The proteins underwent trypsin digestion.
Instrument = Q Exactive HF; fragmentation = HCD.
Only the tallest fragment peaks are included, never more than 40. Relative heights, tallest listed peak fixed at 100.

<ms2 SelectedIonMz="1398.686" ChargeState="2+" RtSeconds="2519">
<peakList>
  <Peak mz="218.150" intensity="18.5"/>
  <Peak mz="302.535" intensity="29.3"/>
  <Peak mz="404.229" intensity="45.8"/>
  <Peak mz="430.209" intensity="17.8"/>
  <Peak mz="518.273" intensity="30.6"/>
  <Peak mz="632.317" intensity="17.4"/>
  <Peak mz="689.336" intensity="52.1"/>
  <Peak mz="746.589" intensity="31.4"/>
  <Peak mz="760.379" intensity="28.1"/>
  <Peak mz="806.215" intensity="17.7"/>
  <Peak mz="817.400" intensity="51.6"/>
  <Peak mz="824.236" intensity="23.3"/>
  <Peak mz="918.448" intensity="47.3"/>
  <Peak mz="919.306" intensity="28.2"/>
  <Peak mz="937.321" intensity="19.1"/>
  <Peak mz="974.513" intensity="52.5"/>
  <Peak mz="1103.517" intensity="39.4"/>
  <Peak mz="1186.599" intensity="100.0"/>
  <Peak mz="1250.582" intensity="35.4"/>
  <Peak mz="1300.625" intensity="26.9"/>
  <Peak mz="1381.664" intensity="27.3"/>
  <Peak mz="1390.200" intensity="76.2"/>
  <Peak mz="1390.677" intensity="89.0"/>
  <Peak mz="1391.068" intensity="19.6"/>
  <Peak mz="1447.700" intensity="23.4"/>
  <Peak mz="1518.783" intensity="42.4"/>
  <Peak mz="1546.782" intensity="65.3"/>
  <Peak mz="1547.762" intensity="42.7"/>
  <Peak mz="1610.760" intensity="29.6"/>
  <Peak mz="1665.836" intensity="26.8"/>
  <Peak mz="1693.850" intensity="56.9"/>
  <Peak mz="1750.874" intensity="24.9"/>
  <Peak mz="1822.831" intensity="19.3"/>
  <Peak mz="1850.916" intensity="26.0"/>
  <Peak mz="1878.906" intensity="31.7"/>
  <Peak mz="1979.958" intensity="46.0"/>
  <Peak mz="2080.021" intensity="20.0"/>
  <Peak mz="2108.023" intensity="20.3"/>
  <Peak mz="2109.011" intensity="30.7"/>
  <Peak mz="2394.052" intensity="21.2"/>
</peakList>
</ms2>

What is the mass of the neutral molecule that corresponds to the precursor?
Mass (neutral) 2795.357 Da, computed as (m/z − 1.00728) × 2.

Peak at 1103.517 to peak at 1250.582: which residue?
Here the gap is 147.065, a match for phenylalanine (F) with its residue mass of 147.068.

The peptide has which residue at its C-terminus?
Residue: lysine (K).

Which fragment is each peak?
y2 218.150, y3 404.229, y4 518.273, y5 632.317, y6 689.336, y7 760.379, y8 817.400, y9 918.448, y11 1103.517, y12 1250.582, y15 1610.760, y17 1822.831, b5 430.209, b9 974.513, b11 1186.599, b12 1300.625, b13 1447.700, b14 1546.782, b15 1693.850, b16 1750.874, b17 1878.906, b18 1979.958, b20 2108.023, y19-NH3 2109.011, a14 1518.783, p-NH3^2 1390.200

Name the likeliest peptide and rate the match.
AGPFGQLFRPDNFVFGQTGAGNNWAK (99%)

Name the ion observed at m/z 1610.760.
m/z: 1610.760 | Ion: y15 | Description: the last 15 residues (NFVFGQTGAGNNWAK), charge 1+

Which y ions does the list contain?
y2, y3, y4, y5, y6, y7, y8, y9, y11, y12, y15 and y17.

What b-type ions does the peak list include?
b5, b9, b11, b12, b13, b14, b15, b16, b17, b18 and b20.

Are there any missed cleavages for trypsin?
There are none.